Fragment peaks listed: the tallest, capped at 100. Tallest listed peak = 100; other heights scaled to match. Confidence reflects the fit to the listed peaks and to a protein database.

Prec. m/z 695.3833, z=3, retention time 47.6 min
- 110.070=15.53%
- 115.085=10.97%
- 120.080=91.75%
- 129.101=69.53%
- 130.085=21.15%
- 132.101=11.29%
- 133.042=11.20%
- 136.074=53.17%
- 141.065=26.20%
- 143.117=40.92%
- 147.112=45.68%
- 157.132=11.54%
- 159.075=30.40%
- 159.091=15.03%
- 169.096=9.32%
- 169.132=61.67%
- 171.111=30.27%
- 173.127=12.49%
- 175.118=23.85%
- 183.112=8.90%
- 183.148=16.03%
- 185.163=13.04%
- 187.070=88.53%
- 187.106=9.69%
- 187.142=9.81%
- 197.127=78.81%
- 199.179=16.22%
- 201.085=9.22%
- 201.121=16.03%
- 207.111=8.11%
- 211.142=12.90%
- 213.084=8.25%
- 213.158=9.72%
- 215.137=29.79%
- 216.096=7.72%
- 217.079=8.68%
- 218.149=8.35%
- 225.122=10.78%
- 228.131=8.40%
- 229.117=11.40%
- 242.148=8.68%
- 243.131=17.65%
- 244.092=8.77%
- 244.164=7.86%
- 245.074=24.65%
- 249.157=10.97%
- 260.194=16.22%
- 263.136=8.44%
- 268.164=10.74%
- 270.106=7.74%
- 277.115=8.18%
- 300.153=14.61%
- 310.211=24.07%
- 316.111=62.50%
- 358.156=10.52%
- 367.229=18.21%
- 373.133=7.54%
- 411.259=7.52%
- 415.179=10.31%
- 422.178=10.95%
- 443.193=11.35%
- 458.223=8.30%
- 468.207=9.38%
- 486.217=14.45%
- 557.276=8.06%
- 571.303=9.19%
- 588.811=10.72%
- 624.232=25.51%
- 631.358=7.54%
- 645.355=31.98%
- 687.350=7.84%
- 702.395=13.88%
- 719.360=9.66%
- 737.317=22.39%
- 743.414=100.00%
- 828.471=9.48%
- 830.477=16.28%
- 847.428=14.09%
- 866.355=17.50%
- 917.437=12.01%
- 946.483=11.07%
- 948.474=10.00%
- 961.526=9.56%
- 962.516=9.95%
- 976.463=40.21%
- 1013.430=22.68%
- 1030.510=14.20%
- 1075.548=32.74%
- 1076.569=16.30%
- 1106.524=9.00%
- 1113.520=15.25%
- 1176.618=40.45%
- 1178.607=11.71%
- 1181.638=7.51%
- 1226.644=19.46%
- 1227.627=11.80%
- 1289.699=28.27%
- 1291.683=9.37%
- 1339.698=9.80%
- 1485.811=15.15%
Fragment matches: 147.112 = y1 +K, 260.194 = y2 +I, 187.142 = y3^2+ +L, 631.358 = y5 +EE, 702.395 = y6 +A, 961.526 = y8 +MK, 1176.618 = y10 +TN, 588.811 = y10^2+, 1289.699 = y11 +I, 645.355 = y11^2+, 1485.811 = y13 +PV, 743.414 = y13^2+, 828.471 = y15^2+ +GI, 187.070 = b2 +AD, 316.111 = b3 +E, 486.217 = b5 +LG, 129.101 = y1-H2O, 130.085 = y1-NH3, 468.207 = b5-H2O, 847.428 = b16-H2O^2+, 159.075 = a2, 458.223 = a5, 268.164 = internal GIP, 300.153 = internal ELG, 310.211 = internal IPV, 358.156 = internal DEL, 367.229 = internal GIPV, 411.259 = internal PVIT, 415.179 = internal DELG
Leading candidate: ADELGIPVITNMKAEELIK (near certain)
Modified residues: none
Molecular formula: C92H158N22O30S
Error: +2.2 ppm
Bonds covered: 13 of 18
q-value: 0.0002
Stretches of unproven order: A1-D2, P7-V8, T10-N11, M12-K13

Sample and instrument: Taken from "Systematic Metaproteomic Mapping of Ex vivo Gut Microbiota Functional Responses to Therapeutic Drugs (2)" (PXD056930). Recorded for this sample: organism: human gut metagenome; material: feces (ex vivo cultured gut microbiota). The peptides result from digestion with trypsin. The mass spectrometer used was Orbitrap Exploris 480, with HCD as the fragmentation method.